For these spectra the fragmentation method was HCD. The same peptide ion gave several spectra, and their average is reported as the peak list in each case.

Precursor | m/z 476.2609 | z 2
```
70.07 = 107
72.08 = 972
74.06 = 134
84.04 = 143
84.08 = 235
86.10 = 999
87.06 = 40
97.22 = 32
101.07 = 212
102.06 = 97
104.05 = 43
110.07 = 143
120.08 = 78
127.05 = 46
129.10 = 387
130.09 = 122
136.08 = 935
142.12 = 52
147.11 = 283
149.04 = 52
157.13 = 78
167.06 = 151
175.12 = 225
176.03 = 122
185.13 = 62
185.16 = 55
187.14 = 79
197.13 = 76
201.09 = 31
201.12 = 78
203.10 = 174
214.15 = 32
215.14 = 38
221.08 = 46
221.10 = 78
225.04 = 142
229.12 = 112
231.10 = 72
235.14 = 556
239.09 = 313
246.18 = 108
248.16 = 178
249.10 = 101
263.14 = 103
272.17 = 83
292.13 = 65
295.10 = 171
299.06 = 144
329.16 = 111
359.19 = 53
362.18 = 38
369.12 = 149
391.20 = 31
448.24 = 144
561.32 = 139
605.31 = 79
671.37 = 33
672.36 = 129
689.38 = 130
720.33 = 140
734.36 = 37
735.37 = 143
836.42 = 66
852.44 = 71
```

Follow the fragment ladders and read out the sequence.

Taking the precursor at m/z 476.2609 with its charge of 2+, we get a neutral mass of 950.507 Da.

In the y series, reading runs from the C-terminus and begins at water plus a proton (19.018):
y1 147.11: +128.09 = K
y2 248.16: +101.05 = T
y4 448.24: +200.08 = possibly A + E, or C + P
y5 561.32: +113.08 = L/I
y6 689.38: +128.06 = Q
y7 852.44: +163.06 = Y
Step from the final y ion to the whole peptide (MH+): 99.07 = V

b series from the N-terminal end, starting value H+ (1.007):
b2 263.14: +262.13 = possibly V + Y
b3 391.20: +128.06 = Q

From these steps alone: VYQL<200.08>TK. I and L are not distinguished.

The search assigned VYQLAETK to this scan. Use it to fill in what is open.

AE weighs 200.080, for the gap of 200.08.
Whole peptide: calculated 950.507 Da, measured 950.507.

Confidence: 0.99
Assignments: Imm-L/I 86.10, Imm-V 72.08, Imm-Y 136.08, a2 235.14, y1-18 129.10, y1 147.11, Imm-K-17 84.08, Imm-Q 101.07, y2 248.16, int(ET-28) 203.10, y4 448.24, Imm-E-18 84.04, y5 561.32, Imm-T 74.06, y6 689.38, y6-17 672.36, y1-17 130.09, b2 263.14, Imm-E 102.06, int(LA-28) 157.13, int(ET) 231.10, y7 852.44, int(YQ) 292.13, int(LA) 185.13, y3-18 359.19, y6-18 671.37, int(AE) 201.09, b3 391.20